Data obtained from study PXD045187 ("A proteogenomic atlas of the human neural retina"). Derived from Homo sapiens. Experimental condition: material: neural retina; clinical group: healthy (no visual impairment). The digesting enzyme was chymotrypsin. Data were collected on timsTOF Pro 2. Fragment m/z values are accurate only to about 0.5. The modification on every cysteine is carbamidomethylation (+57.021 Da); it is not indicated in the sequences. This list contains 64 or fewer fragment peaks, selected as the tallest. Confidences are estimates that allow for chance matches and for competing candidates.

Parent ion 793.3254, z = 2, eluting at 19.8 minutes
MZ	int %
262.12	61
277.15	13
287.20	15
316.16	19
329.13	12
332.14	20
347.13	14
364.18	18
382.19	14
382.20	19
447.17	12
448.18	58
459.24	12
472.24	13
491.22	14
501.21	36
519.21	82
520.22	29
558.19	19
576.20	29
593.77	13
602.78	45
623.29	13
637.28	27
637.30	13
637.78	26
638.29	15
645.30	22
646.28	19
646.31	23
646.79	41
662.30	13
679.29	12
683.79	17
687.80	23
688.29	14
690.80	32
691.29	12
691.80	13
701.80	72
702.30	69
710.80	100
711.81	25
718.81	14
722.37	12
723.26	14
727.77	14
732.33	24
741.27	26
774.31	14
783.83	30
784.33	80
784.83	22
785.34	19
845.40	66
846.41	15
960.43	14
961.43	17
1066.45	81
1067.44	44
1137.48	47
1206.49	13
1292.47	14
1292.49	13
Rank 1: KASGDGESLDEDSEF
Confidence in the match: firm, 99%
Chemical formula: C64H96N16O31 | Calculated monoisotopic mass: 1584.6427 Da | Precursor mass error: -4.1 ppm | Explained intensity: 29% | Bond coverage: 8 of 14 | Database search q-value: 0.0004 | Organism: Homo sapiens | Measured neutral mass: 1584.636 Da | Residues whose order the peaks leave open: K1-S3, G4-D5, G6-E7, E11-D12, S13-E14
Peak assignments:
382.20 → y(3)
741.27 → y(6)
287.20 → b(3)
459.24 → b(5)
645.30 → b(7)
732.33 → b(8)
845.40 → b(9)
960.43 → b(10)
602.78 → b(12)++
710.80 → b(14)++
277.15 → y(2)-H2O
364.18 → y(3)-H2O
723.26 → y(6)-H2O
316.16 → a(4)
784.33 → p-H2O++
846.41 → b(9) isotope